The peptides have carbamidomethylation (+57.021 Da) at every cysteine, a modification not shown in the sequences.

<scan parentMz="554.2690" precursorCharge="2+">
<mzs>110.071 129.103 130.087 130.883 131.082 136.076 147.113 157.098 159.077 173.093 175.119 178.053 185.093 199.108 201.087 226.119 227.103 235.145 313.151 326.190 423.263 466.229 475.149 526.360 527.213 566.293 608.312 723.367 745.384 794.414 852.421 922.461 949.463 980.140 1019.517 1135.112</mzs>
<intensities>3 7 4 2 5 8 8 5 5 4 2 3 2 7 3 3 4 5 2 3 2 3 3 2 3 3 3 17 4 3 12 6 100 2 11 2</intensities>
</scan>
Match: ASPEGQDYLK
Confidence: 0.99
Modifications: none | Molecular formula: C48H74N12O18 | Calculated monoisotopic mass: 1106.5244 Da | Mass error: -0.9 ppm | Explained intensity: 74% | Bonds covered: 5 of 9 | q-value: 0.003 | Observed mass: 1106.523 Da | Peptide ends: one end was not made by the enzyme
Labelled peaks:
  147.113 y1
  423.263 y3
  723.367 y6
  852.421 y7
  949.463 y8
  159.077 b2
  129.103 y1-H2O
  130.087 y1-NH3
  466.229 y8-H2O 2+
  131.082 a2
  157.098 internal SP-CO
  185.093 internal SP
  199.108 internal PE-CO
  227.103 internal PE
  527.213 internal PEGQD
  136.076 Y immonium

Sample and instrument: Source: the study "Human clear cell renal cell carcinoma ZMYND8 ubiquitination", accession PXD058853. Sample: Homo sapiens. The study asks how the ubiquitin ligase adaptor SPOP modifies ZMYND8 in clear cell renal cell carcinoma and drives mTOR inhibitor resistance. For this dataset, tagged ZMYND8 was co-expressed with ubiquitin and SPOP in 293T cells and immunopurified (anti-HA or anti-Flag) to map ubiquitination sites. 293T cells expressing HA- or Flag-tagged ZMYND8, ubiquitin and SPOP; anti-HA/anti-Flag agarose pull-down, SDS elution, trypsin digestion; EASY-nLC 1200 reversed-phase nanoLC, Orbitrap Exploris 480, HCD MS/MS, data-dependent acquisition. Experimental condition: strain: HEK293T; material: cell lysate immunoprecipitate; genotype: overexpression of tagged ZMYND8, ubiquitin and SPOP. The digesting enzyme was trypsin. The software merged each recognised isotope cluster into one peak at charge 1.